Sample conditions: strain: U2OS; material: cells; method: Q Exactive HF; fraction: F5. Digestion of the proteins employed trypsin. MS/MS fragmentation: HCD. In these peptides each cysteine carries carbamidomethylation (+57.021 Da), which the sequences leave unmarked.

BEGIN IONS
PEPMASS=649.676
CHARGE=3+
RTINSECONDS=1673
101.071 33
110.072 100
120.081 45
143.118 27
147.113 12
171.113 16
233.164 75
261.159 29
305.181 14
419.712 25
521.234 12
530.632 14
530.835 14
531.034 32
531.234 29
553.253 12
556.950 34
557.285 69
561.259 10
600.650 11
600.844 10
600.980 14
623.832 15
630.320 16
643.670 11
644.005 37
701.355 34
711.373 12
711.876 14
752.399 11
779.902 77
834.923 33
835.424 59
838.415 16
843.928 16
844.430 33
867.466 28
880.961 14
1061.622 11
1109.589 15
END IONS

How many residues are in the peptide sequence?
17 residues in total.

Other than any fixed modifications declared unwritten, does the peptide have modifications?
No, none to report.

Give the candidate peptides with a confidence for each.
FIQHLDLIEHASTHTGK
Chance of being right: 99%
Not ruled out: none close

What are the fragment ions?
101.071: imm. Q, 110.072: imm. H, 120.081: imm. F, 147.113: y1, 233.164: a2, 261.159: b2, 305.181: y3, 419.712: y8 2+, 600.650: y16 3+, 600.980: y16 3+ isotope, 623.832: b10 2+, 630.320: y6, 643.670: prec-H2O 3+, 701.355: y7, 711.373: y13 2+, 711.876: y13 2+ isotope, 779.902: y14 2+, 834.923: y15-H2O 2+, 835.424: y15-NH3 2+, 838.415: y8, 843.928: y15 2+, 867.466: b7, 1109.589: b9